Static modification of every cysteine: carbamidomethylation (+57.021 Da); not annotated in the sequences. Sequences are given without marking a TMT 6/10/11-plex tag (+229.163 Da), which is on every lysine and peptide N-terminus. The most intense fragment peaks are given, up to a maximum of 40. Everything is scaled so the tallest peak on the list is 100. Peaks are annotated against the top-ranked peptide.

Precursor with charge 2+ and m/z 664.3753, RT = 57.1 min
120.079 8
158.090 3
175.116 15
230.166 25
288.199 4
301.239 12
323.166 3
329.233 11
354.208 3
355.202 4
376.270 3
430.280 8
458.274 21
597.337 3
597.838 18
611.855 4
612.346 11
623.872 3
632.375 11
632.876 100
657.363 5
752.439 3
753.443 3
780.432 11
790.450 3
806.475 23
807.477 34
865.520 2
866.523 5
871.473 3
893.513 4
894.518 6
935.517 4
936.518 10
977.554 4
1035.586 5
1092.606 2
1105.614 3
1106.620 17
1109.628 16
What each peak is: y1 at 175.116, y2 at 288.199, b1 at 329.233, b2 at 458.274, b4 at 612.346, b6 at 780.432, b7 at 893.513, y1-NH3 at 158.090, y8-CH4SO at 806.475, y9-CH4SO at 935.517, a1 at 301.239, a2 at 430.280, a6 at 752.439, a7 at 865.520, precursor-CH4SO 2+ at 632.375, PGPA internal at 323.166, intact tag at 230.166
Sequence: VEPGPALM[+15.9949]LR
Est. probability: 0.99
PTMs: oxidation on M8; Formula: C56[13C]4H103N14[15N]O16S; Error: -12.9 ppm; Share of listed intensity explained: 39%; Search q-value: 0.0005; Observed mass: 1326.736 Da; Order not fixed by the main ion series: P3-G4, P5-A6

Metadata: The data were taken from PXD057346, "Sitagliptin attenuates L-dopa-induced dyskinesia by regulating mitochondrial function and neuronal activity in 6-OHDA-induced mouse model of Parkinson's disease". The material is from Mus musculus. Conditions of this sample: run type: fraction series; material: striatum; mixed conditions: vehicle + L-dopa and sitagliptin + L-dopa; fraction: fraction 01. The peptides come from proteins digested with trypsin. Instrument used: Orbitrap Exploris 240. Fragmentation used: HCD.